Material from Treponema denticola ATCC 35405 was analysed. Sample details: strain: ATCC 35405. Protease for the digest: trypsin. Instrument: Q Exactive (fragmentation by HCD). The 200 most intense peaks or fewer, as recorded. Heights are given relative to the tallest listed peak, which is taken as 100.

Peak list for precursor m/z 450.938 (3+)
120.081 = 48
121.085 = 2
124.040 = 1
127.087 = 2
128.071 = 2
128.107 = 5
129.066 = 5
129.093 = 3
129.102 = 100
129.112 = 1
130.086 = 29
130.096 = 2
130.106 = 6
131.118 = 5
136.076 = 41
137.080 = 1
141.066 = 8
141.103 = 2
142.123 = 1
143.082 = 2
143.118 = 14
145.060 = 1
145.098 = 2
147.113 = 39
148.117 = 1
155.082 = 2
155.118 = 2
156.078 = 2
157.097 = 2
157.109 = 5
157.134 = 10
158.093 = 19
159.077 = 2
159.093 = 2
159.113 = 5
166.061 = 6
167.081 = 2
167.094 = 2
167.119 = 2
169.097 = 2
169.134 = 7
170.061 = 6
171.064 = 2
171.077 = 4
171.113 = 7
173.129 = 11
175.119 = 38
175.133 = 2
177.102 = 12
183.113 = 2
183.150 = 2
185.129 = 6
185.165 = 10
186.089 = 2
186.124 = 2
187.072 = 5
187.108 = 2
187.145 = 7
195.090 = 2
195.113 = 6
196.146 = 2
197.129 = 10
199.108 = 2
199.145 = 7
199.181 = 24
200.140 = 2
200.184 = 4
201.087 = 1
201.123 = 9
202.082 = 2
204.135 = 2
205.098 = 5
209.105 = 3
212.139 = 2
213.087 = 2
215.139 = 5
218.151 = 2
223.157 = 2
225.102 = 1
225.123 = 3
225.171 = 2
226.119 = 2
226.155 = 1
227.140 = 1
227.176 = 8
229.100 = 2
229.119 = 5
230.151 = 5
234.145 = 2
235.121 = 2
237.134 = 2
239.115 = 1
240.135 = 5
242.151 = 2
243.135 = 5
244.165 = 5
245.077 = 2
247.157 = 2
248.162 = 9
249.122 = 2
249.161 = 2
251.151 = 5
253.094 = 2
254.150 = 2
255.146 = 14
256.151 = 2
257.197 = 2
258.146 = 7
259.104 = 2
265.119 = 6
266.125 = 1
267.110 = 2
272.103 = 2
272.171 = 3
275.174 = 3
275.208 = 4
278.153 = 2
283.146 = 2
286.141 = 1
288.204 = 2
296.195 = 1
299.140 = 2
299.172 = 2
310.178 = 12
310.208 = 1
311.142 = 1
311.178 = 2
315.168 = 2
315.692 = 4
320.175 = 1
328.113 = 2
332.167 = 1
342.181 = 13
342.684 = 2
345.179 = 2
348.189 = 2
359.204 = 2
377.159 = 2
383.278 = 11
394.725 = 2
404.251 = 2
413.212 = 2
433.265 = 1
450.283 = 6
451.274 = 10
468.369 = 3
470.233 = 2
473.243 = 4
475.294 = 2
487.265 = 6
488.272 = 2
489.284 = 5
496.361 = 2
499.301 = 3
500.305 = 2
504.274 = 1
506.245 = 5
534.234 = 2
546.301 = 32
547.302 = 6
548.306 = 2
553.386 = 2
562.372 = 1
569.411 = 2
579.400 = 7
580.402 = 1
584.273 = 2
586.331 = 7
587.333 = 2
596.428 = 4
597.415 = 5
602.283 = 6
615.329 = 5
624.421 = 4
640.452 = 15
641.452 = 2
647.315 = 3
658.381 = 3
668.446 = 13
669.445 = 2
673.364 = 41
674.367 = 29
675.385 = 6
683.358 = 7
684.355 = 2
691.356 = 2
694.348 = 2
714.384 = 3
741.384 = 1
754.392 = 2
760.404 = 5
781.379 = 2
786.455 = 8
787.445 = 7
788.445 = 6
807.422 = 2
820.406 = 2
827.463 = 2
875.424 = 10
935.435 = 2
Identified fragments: 175.119 is y1, 288.204 is y2, 489.284 is y4, 546.301 is y5, 683.358 is y6, 342.181 is y6++, 754.392 is y7, 383.278 is b3, 496.361 is b4, 597.415 is b5, 668.446 is b6, 157.109 is y1-H2O, 158.093 is y1-NH3, 127.087 is b2-NH3++, 579.400 is b5-H2O, 129.112 is a1, 468.369 is a4, 569.411 is a5, 640.452 is a6, 342.684 is y6++ isotope, 547.302 is y5 isotope, 548.306 is y5 2nd isotope, 580.402 is b5-H2O isotope, 641.452 is a6 isotope, 669.445 is b6 isotope, 684.355 is y6 isotope
Call: RILITAHGNSLR
Est. probability: 99%
PTMs: none
Chemical formula: C58H103N21O16
Bonds covered: 8 of 11
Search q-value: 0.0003
Protein match: 2,3-bisphosphoglycerate-dependent phosphoglycerate mutase (gpmA, Q73M14)
Position in protein: 175-186